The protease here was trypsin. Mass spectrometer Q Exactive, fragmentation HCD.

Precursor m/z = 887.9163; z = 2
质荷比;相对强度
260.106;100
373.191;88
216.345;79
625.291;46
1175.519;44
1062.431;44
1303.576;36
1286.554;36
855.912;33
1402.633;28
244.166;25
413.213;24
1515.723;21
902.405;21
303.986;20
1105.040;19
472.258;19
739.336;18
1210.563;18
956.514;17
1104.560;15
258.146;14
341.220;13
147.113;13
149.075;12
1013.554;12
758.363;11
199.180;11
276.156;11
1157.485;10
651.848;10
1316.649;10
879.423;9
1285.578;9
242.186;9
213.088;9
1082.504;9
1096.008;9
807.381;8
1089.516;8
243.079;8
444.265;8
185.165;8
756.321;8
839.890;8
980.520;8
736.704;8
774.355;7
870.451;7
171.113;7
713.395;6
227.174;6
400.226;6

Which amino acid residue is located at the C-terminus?
K (lysine).

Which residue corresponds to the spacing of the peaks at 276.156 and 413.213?
Spacing 137.057 -> histidine (H), residue mass 137.059.

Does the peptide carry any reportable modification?
Affirmative: carbamidomethylation on C7.

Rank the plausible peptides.
MQLVQLC(+57.02)YNPDHEK
Conf.: 0.99

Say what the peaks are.
  147.113 y_1
  213.088 internal PD
  243.079 b_2-NH3
  258.146 y_2-H2O
  260.106 b_2
  276.156 y_2
  341.220 internal QLV
  373.191 b_3
  413.213 y_3
  444.265 a_4
  472.258 b_4
  625.291 y_5
  713.395 b_6
  739.336 y_6
  758.363 y_12++
  902.405 y_7
  1062.431 y_8
  1157.485 y_9-H2O
  1175.519 y_9
  1285.578 y_10-H2O
  1286.554 y_10-NH3
  1303.576 y_10
  1402.633 y_11
  1515.723 y_12

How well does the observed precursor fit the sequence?
Using the theoretical m/z of 887.9162, one obtains an error of +0.1 ppm.

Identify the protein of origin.
Glutathione S-transferase (GSTM3, Q2KIV8), residues 113 to 126.